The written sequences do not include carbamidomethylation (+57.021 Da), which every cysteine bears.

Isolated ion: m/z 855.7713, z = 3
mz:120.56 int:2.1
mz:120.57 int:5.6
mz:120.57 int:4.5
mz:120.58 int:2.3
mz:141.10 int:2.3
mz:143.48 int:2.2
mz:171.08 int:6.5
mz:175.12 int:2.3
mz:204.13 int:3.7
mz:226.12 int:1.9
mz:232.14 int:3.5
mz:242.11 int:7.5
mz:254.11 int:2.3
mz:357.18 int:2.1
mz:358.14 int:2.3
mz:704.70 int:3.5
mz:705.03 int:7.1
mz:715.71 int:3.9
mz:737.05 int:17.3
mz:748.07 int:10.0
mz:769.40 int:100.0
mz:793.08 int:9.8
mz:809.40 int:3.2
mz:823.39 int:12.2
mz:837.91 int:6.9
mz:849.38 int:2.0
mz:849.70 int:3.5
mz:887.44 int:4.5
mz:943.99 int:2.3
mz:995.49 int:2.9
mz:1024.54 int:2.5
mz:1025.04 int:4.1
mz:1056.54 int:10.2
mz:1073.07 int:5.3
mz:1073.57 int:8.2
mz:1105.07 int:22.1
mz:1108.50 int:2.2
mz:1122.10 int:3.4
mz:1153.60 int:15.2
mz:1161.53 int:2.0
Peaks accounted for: 204.13 y2 +GK, 809.40 y14^2, 837.91 y15^2 +G, 887.44 y16^2 +V, 943.99 y17^2 +L, 1056.54 y19^2 +PQ, 1105.07 y20^2 +P, 1153.60 y21^2 +P, 769.40 y21^3, 793.08 y22^3 +A, 357.18 b4, 1024.54 y19-CH4SO^2, 1073.07 y20-CH4SO^2, 171.08 b2-H2O, 242.11 b3-H2O, 995.49 b19-NH3^2, 1025.04 y19-CH4SO^2+i, 1073.57 y20-CH4SO^2+i
Candidate: TSAPPPQLVGPSAEM[Oxidation]REEIQNIGK - good, 85%
Elemental formula: C109H181N31O38S
Monoisotopic mass: 2564.2905 Da
Precursor mass error: +0.6 ppm
Bonds covered: 9 of 23
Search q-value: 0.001
Protein: Condensin complex subunit dpy-26 (dpy-26, G5EGE9)
Protein positions: 726-749
Organism: Caenorhabditis elegans

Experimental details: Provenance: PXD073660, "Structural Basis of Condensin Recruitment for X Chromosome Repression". The material is from Caenorhabditis elegans. Conditions of this sample: treatment: BS3 cross-linking; dose: 0.5 mM BS3; extract: in-gel trypsin digest of cross-linked bands. Protease: trypsin. Data acquired on Orbitrap Ascend.